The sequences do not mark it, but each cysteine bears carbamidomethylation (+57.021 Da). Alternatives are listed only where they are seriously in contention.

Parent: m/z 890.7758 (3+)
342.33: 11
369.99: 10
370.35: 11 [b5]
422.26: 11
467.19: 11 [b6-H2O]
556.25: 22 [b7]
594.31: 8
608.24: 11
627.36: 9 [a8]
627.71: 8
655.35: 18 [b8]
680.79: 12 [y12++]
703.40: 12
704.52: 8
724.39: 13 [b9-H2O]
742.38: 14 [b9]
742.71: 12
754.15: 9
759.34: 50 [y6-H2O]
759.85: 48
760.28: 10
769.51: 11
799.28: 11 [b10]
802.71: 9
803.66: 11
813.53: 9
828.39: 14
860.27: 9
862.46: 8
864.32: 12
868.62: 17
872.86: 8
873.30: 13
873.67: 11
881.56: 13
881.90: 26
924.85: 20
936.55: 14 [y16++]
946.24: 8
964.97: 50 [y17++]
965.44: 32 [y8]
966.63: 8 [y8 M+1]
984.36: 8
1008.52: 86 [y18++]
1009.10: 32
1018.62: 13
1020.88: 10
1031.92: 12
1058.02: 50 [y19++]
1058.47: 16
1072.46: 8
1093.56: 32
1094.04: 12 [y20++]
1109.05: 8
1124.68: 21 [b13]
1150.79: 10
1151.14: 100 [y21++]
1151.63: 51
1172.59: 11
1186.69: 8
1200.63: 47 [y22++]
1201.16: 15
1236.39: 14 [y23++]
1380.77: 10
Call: AGAAVDAVSGVIIWGNHSSTQYPDVR
Conf.: probable
Other contenders: none close
Modifications: none; Formula: C117H180N34O38; Monoisotopic mass: 2669.3198 Da; Precursor error: -5.3 ppm; Explained intensity: 50%; Bonds covered: 11 of 25; Protein: Malate dehydrogenase (AB1Y20_012876, A0AB34IM00); Organism: Prymnesium parvum; Measured neutral mass: 2669.306 Da

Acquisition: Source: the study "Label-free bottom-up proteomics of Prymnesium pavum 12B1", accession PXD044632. Sample from Prymnesium parvum. Conditions of this sample: strain: 12B1; material: lyophilized cell pellet; extract: tryptic peptides (urea/SDS lysate). The proteins had been digested by trypsin. Setup: Orbitrap Fusion, CID. The fragment scans are low resolution (about ±0.5 m/z).